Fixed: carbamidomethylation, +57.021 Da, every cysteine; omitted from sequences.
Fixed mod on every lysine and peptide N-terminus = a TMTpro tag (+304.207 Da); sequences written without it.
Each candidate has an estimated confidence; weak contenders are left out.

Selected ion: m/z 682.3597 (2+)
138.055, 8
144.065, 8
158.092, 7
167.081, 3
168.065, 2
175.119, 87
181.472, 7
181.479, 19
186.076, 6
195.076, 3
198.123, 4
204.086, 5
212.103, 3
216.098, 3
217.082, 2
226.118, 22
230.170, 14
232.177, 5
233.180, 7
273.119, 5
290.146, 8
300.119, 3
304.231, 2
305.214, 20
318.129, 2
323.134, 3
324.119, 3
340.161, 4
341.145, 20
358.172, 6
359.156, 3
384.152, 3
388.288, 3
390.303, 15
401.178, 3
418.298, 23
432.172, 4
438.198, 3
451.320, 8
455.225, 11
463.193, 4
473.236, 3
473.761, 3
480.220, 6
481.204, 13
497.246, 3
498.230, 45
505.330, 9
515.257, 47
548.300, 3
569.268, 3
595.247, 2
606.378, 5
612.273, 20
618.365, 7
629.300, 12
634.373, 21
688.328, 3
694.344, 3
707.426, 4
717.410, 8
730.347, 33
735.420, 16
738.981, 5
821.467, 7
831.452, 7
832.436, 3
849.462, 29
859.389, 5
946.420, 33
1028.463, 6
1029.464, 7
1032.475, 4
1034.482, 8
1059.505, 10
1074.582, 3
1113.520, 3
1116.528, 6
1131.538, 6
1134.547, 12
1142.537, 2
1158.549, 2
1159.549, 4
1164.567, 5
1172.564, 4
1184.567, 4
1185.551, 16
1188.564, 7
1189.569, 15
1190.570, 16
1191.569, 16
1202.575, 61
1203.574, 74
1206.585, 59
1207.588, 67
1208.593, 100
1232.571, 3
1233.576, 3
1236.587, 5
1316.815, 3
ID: LSETNPQDR
How sure: firm, 99%
Could also be: none found
PTMs: only the fixed ones; Molecular formula: C50[13C]7H95N15[15N]2O21; Monoisotopic mass: 1362.7064 Da; Share of listed intensity explained: 41%; Bonds covered: 7 of 8; Precursor neutral mass: 1362.705 Da; Order not shown by the fragments: P6-Q7
Peak annotations:
| m/z | ion |
|---|---|
| 158.092 | y1-NH3 |
| 175.119 | y1 |
| 273.119 | y2-NH3 |
| 290.146 | y2 |
| 300.119 | internal-SET-H2O |
| 305.214 | cleaved tag |
| 318.129 | internal-SET |
| 340.161 | internal-NPQ |
| 341.145 | internal-PQD |
| 390.303 | a1 |
| 401.178 | y3-NH3 |
| 418.298 | b1 |
| 432.172 | internal-SETN |
| 497.246 | y4-H2O |
| 498.230 | y4-NH3 |
| 505.330 | b2 |
| 515.257 | y4 |
| 606.378 | a3 |
| 612.273 | y5-NH3 |
| 629.300 | y5 |
| 634.373 | b3 |
| 707.426 | a4 |
| 717.410 | b4-H2O |
| 730.347 | y6 |
| 735.420 | b4 |
| 821.467 | a5 |
| 831.452 | b5-H2O |
| 832.436 | b5-NH3 |
| 849.462 | b5 |
| 859.389 | y7 |
| 946.420 | y8 |
| 1074.582 | b7 |
| 1172.564 | b8-NH3 |

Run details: Organisms in this study: Homo sapiens and Mus musculus. Proteins were cut into peptides with trypsin. Precursors were fragmented using HCD; instrument: Orbitrap Eclipse.